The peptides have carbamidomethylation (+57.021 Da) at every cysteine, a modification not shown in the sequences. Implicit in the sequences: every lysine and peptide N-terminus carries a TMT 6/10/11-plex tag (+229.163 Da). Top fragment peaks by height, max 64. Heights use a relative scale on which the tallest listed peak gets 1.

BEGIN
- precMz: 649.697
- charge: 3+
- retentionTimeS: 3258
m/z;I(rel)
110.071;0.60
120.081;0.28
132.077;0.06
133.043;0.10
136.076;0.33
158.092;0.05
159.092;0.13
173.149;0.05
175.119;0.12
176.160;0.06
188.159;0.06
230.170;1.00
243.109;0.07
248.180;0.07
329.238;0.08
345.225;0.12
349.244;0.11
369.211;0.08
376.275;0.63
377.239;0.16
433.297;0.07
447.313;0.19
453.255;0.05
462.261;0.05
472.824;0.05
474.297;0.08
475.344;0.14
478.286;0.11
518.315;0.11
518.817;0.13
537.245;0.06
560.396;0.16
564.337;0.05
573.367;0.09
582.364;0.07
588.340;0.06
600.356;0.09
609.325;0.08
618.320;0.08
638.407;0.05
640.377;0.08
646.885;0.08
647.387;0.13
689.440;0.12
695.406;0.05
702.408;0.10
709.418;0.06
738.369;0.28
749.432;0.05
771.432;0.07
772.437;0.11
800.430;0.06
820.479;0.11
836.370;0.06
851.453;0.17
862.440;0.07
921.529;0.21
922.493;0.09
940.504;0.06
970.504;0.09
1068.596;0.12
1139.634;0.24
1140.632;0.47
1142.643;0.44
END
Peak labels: 110.071 imm(H) | 120.081 imm(F) | 230.170 whole tag | 369.211 b4++ | 376.275 y1 | 447.313 y2 | 453.255 b6-H2O++ | 462.261 b6++ | 600.356 b3
Top hit: EQLHVSAVEMFAK, probability 90%
Mods: only the fixed ones | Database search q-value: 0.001 | Organism: Mus musculus
Probably co-isolated: FTMELAK (2+, m/z 649.38): 478.286 b2 | 560.396 y3 | 609.325 b3 | 689.440 y4 | 738.369 b4 | 820.479 y5 | 851.453 b5 | 921.529 y6 | 922.493 b6

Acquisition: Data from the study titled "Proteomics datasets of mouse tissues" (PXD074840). Sample source (organism): Mus musculus. Sample details: strain: C57BL/6N; sex: male and female mixed in TMT set. For digestion, trypsin was used. Tandem mass spectra were obtained on Orbitrap Exploris 240 by means of HCD fragmentation.